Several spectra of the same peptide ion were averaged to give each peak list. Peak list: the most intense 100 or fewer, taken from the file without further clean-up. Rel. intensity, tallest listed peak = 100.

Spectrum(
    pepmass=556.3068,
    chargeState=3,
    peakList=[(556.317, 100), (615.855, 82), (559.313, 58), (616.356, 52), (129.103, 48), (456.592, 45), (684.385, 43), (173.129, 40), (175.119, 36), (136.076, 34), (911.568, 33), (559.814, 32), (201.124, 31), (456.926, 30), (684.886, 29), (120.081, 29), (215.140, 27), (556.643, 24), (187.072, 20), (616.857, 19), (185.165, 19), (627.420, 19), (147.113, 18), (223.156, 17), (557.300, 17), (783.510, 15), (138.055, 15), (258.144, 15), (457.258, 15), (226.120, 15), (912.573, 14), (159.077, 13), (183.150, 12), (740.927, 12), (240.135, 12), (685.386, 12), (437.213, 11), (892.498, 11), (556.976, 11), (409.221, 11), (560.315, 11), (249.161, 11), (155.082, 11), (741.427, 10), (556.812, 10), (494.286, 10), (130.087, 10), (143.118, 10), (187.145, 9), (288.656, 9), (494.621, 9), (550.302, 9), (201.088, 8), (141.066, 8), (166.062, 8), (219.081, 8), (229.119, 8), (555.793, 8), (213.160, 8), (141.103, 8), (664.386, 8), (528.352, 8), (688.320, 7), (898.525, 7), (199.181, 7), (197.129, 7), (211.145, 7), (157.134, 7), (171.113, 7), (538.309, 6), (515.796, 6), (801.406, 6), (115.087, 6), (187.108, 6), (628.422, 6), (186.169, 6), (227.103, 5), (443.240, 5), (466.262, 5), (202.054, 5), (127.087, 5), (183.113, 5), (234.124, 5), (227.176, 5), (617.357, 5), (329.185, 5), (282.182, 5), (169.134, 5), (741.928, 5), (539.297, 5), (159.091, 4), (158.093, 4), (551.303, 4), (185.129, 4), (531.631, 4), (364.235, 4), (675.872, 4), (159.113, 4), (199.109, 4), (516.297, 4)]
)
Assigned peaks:
175.119,y1
288.656,y4^2
466.262,y7^2
515.796,y8^2
559.313,y9^2
615.855,y10^2
684.385,y11^2
456.592,y11^3
740.927,y12^2
494.286,y12^3
187.072,b2
437.213,b4
550.302,b5
158.093,y1-NH3
688.320,y5-NH3
801.406,y6-NH3
675.872,y11-NH3^2
159.077,a2
409.221,a4
556.317,parent^3
364.235,internal LHL
456.926,y11^3 isotope
457.258,y11^3 2nd isotope
494.621,y12^3 isotope
516.297,y8^2 isotope
551.303,b5 isotope
556.643,parent^3 isotope
556.976,parent^3 2nd isotope
559.814,y9^2 isotope
560.315,y9^2 2nd isotope
616.356,y10^2 isotope
616.857,y10^2 2nd isotope
617.357,y10^2 3rd isotope
684.886,y11^2 isotope
685.386,y11^2 2nd isotope
741.427,y12^2 isotope
741.928,y12^2 2nd isotope
Proposed peptide: GELHLSVLIENMRR (99%)
Modifications: none
Molecular formula: C71H123N23O21S
Backbone bonds with an ion: 8 of 13
Protein match: Large ribosomal subunit assembly factor BipA (bipA, P0DTT0)

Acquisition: The biological source of the sample is Escherichia coli. Fragmentation mode: HCD.